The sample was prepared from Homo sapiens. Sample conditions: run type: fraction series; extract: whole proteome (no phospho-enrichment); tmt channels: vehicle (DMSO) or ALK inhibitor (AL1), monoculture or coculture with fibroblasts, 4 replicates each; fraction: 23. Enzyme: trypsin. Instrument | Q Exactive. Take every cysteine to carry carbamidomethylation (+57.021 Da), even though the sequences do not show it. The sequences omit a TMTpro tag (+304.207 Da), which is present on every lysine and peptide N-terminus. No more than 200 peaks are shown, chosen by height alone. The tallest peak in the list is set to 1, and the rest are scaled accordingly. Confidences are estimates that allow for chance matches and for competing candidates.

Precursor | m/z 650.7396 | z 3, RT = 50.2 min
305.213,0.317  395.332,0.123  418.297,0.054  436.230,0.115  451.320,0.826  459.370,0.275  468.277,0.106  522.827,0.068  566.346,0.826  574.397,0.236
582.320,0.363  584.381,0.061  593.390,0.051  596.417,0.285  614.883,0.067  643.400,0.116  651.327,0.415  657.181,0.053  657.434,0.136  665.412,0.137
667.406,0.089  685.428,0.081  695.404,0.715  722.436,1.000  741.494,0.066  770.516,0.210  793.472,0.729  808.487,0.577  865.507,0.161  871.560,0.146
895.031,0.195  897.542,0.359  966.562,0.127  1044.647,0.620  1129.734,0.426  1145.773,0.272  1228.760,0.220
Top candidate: IRIATGQIAGVDK
Confidence in the match: 99%
Other contenders: n/a
Molecular formula: C74[13C]14H154N20[15N]4O24
Theoretical neutral mass: 1949.1919 Da
Precursor error: +2.6 ppm
Share of listed intensity explained: 50%
Backbone bonds with an ion: 8 of 12
Protein's organism: Homo sapiens
Identified fragments:
y4 722.44
y1 451.32
y2 566.35
y5 793.47
b7 1044.65
whole tag 305.21
b2 574.40
b9 1228.76
y3 665.41
b10^2 643.40
b7^2 522.83
b9^2 614.88
b4-NH3 741.49
b1 418.30